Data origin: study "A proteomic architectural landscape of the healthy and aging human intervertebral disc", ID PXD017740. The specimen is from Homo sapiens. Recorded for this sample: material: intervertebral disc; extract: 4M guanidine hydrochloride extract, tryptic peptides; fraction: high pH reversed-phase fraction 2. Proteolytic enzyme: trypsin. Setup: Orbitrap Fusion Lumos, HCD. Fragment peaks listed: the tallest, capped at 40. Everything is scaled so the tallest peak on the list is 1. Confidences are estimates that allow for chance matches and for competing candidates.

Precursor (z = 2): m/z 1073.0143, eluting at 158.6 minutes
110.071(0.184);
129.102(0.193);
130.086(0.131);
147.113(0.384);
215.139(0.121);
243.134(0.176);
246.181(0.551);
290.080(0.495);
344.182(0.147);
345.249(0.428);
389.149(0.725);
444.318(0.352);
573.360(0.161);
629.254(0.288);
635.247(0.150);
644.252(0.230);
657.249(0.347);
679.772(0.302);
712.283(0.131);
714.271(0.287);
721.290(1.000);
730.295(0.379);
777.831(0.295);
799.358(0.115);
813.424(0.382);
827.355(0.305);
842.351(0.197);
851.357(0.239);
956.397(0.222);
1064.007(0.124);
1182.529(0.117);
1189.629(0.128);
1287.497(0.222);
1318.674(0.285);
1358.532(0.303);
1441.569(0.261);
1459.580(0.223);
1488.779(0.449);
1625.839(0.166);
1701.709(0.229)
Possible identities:
1. C[+57.0215]EVMHGIEDSEATLEVVVK [0.99]
PTMs: carbamidomethylation on C1
Calculated monoisotopic mass: 2144.0130 Da
Species: Homo sapiens
Order not shown by the fragments: C1-E2, D9-E11
Ion assignments: imm H (110.071); y1-H2O (129.102); y1-NH3 (130.086); y1 (147.113); internal TL (215.139); internal IE (243.134); y2 (246.181); b2 (290.080); internal TLE (344.182); y3 (345.249); b3 (389.149); y4 (444.318); y5 (573.360); a5 (629.254); b11-H2O++ (635.247); b11++ (644.252); b5 (657.249); b12++ (679.772); b6 (714.271); b13-H2O++ (721.290); b13++ (730.295); b14-H2O++ (777.831); a7 (799.358); y15++ (813.424); b7 (827.355); b15-H2O++ (842.351); b15++ (851.357); b8 (956.397); prec-H2O++ (1064.007); y11 (1189.629); b11 (1287.497); y12 (1318.674); b12 (1358.532); b13-H2O (1441.569); b13 (1459.580); y14 (1488.779); y15 (1625.839); b15 (1701.709)